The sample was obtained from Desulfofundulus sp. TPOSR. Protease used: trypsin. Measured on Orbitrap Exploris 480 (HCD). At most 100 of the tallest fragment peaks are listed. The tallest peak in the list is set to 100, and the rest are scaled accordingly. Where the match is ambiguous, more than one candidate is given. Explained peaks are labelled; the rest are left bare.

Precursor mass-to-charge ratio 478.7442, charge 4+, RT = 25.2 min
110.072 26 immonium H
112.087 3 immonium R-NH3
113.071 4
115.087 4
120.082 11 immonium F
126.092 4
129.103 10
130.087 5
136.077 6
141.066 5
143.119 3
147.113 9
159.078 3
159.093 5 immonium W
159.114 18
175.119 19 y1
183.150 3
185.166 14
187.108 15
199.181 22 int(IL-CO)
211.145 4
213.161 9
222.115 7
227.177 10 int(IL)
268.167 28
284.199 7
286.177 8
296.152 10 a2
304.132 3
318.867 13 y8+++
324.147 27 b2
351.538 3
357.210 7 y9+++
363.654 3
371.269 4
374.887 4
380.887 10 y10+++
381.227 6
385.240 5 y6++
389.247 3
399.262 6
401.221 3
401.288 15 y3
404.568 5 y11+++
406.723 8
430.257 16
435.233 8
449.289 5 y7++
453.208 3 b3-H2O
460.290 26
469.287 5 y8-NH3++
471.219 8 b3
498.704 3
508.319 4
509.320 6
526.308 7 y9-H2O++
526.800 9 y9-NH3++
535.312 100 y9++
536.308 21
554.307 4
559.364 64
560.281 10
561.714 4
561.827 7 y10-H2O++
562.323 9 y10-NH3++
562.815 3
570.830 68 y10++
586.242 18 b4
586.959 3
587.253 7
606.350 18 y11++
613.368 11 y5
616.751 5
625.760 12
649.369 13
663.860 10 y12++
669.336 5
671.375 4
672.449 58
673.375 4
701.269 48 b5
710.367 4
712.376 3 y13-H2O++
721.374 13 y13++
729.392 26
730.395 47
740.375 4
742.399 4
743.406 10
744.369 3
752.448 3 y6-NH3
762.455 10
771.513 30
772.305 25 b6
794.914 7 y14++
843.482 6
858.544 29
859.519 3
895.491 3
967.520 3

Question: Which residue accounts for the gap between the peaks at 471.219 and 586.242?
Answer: The spacing of 115.023 matches aspartate (D), whose residue mass is 115.027.

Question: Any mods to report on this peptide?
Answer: Nope.

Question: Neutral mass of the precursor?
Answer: That works out to 1910.948 Da: (m/z − 1.00728) × 4.

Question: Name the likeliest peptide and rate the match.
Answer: HWFDDAADGKRPDILR (confidence 99%)

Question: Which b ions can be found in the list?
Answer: b2, b3, b4, b5 and b6.

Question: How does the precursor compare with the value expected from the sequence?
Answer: Since the calculated m/z is 478.7420, the error works out to +4.7 ppm.

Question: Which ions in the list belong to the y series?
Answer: y1, y3, y5, y6, y7, y8, y9, y10, y11, y12, y13 and y14.

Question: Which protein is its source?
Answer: DNA phosphorothioation-dependent restriction protein DptH (SAMN02745219_01086, A0A1M6E0T0, Desulfofundulus thermosubterraneus), residues 1126 to 1141.